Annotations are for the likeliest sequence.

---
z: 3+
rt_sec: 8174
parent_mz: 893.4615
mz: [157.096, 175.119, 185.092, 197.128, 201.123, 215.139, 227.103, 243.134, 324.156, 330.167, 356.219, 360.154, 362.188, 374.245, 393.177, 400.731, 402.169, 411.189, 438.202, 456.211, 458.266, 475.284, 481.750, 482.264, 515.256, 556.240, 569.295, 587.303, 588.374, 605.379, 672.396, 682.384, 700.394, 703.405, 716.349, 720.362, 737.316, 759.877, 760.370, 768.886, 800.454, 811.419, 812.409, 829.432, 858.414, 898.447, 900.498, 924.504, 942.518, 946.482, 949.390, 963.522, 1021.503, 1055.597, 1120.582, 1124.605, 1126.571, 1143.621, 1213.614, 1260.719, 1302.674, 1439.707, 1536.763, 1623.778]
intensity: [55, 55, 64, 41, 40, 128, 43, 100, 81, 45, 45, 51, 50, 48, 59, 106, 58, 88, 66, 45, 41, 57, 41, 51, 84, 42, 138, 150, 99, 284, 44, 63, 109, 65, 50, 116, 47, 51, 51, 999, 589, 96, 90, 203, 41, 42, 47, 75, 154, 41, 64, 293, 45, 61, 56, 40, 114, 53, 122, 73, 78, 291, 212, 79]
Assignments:
m/z 374.25: y3
m/z 475.28: y4
m/z 588.37: y5
m/z 703.41: y6
m/z 800.45: y7
m/z 400.73: y7^2+
m/z 963.52: y8
m/z 482.26: y8^2+
m/z 1126.57: y9
m/z 1213.61: y10
m/z 1439.71: y12
m/z 720.36: y12^2+
m/z 1536.76: y13
m/z 768.89: y13^2+
m/z 1623.78: y14
m/z 812.41: y14^2+
m/z 243.13: b2
m/z 330.17: b3
m/z 587.30: b6
m/z 700.39: b7
m/z 829.43: b8
m/z 942.52: b9
m/z 1055.60: b10
m/z 458.27: y4-NH3
m/z 946.48: y8-NH3
m/z 759.88: y13-H2O^2+
m/z 760.37: y13-NH3^2+
m/z 456.21: b5-H2O
m/z 569.30: b6-H2O
m/z 682.38: b7-H2O
m/z 811.42: b8-H2O
m/z 924.50: b9-H2O
m/z 1124.61: b11-H2O
m/z 215.14: a2
m/z 672.40: a7
m/z 157.10: internal-SP-CO
m/z 185.09: internal-SP
m/z 201.12: internal-IS
m/z 227.10: internal-PE
m/z 324.16: internal-PPE
m/z 356.22: internal-LLE
m/z 411.19: internal-SPPE
m/z 737.32: internal-PPESYY
Proposed sequence: EISSGLLEIISPPESYYPDLTNLK - 99%
Chemical formula: C122H192N26O41; Calculated monoisotopic mass: 2677.3738 Da; Error: -4.2 ppm; Share of listed intensity explained: 80%; Cleavages seen: 17 of 23; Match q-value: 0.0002; Taxon: Mus musculus; Neutral mass: 2677.363 Da; Residues the ladder does not order: E1-I2, S4-L6, P13-E14, N22-K24

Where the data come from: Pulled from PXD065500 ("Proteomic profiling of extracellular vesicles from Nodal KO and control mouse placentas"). This sample is of Mus musculus origin. Cleavage enzyme: trypsin. Source instrument: Orbitrap Fusion.